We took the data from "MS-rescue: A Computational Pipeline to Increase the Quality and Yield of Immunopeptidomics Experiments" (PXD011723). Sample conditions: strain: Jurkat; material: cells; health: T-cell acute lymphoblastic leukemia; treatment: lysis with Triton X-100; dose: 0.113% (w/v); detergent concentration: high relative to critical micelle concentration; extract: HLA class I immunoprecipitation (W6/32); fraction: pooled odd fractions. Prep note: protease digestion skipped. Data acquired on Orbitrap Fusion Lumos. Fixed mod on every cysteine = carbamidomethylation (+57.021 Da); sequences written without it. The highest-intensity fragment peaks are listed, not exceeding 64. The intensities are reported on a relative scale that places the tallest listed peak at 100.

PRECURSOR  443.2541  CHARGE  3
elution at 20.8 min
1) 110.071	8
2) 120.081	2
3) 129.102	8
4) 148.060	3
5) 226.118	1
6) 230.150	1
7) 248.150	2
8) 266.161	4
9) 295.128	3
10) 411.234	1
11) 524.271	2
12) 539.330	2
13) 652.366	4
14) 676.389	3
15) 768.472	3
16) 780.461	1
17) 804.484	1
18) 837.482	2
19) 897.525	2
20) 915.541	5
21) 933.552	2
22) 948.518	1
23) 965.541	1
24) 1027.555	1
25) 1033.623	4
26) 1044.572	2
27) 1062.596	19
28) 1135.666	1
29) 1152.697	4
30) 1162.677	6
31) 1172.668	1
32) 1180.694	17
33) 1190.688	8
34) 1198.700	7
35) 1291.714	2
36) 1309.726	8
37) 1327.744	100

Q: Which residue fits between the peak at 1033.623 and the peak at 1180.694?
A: The spacing of 147.071 matches phenylalanine (F), whose residue mass is 147.068.

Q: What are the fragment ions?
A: 148.060: y1 +E, 295.128: y2 +F, 524.271: y4 +TK, 652.366: y5 +K, 780.461: y6 +K, 837.482: y7 +G, 965.541: y8 +Q, 1062.596: y9 +P, 1190.688: y10 +K, 266.161: b2 +HK, 676.389: b6, 804.484: b7 +K, 1033.623: b9 +TK, 1180.694: b10 +F, 948.518: y8-NH3, 1172.668: y10-H2O, 248.150: b2-H2O, 1162.677: b10-H2O, 1152.697: a10, 1327.744: prec, 411.234: internal KPQG, 539.330: internal PQGKK, 110.071: imm. H, 120.081: imm. F

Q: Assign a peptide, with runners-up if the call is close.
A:
- HKPQGKKTKFE (confidence 0.99)

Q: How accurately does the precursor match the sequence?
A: Theoretical m/z = 443.2542, thus error = -0.3 ppm.